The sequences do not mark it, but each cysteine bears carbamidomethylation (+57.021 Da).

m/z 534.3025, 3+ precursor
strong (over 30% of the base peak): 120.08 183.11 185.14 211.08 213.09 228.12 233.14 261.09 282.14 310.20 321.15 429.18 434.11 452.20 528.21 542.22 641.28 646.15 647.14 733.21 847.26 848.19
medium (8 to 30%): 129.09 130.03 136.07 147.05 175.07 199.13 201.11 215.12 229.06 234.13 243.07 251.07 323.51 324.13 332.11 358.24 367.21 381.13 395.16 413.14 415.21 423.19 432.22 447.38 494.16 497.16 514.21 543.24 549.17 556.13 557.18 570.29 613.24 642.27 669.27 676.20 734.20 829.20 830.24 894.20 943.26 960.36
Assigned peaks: 147.05 [y(1) +K] | 321.15 [y(3) +SS] | 434.11 [y(4) +L] | 549.17 [y(5) +D] | 646.15 [y(6) +P] | 733.21 [y(7) +S] | 367.21 [y(7)++] | 847.26 [y(8) +N] | 960.36 [y(9) +I] | 261.09 [b(2) +IF] | 332.11 [b(3) +A] | 429.18 [b(4) +P] | 542.22 [b(5) +L] | 641.28 [b(6) +V] | 358.24 [y(7)-H2O++] | 830.24 [y(8)-NH3] | 415.21 [y(8)-H2O++] | 243.07 [b(2)-H2O] | 233.14 [a(2)] | 514.21 [a(5)] | 528.21 [p-H2O+++] | 120.08 [F immonium] | 543.24 [b(5) iso1] | 642.27 [b(6) iso1] | 647.14 [y(6) iso1] | 734.20 [y(7) iso1] | 848.19 [y(8) iso1]
Top hit: IFAPLVINSPDLSSK (0.99)
Modified residues: none
Theoretical neutral mass: 1599.8872 Da
Precursor error: -1.0 ppm
Source protein: Transcription factor Jra (Jra, P18289)
Location: 74-88

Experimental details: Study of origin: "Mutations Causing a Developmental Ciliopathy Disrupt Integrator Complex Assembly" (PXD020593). Organisms in this study: Drosophila melanogaster and Homo sapiens. The sample: strain: S2. Proteolysis was carried out with trypsin. Data were collected on Orbitrap Fusion. The fragment scans are low resolution (about ±0.5 m/z).